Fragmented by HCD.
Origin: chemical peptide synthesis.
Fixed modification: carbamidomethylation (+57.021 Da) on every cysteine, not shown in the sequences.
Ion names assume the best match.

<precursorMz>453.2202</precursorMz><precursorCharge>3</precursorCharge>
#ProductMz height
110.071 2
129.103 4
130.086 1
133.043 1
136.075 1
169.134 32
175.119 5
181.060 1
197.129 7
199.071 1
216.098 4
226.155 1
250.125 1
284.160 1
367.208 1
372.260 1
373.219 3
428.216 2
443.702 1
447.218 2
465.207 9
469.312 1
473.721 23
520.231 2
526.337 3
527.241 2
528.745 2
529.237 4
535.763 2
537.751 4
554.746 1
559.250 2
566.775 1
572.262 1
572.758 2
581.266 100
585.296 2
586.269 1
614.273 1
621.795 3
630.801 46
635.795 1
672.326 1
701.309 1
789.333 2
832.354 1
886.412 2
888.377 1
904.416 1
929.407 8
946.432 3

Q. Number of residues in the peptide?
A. Residue count: 11.

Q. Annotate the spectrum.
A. [(175.119, "y1 +R"), (373.219, "y3 +PT"), (946.432, "y7"), (473.721, "y7^2"), (537.751, "y8^2 +Q"), (581.266, "y9^2 +S"), (630.801, "y10^2 +V"), (197.129, "b2 +PV"), (284.160, "b3 +S"), (672.326, "y5-NH3"), (832.354, "y6-NH3"), (929.407, "y7-NH3"), (465.207, "y7-NH3^2"), (528.745, "y8-H2O^2"), (529.237, "y8-NH3^2"), (572.262, "y9-H2O^2"), (572.758, "y9-NH3^2"), (621.795, "y10-H2O^2"), (169.134, "a2"), (447.218, "precursor-H2O^3"), (216.098, "internal SQ"), (133.043, "immonium C(cam)")]

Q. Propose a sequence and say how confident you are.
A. PVSQPCCRPTR (confident)

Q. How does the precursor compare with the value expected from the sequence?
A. From the calculated m/z, 453.2203, an error of -0.2 ppm follows.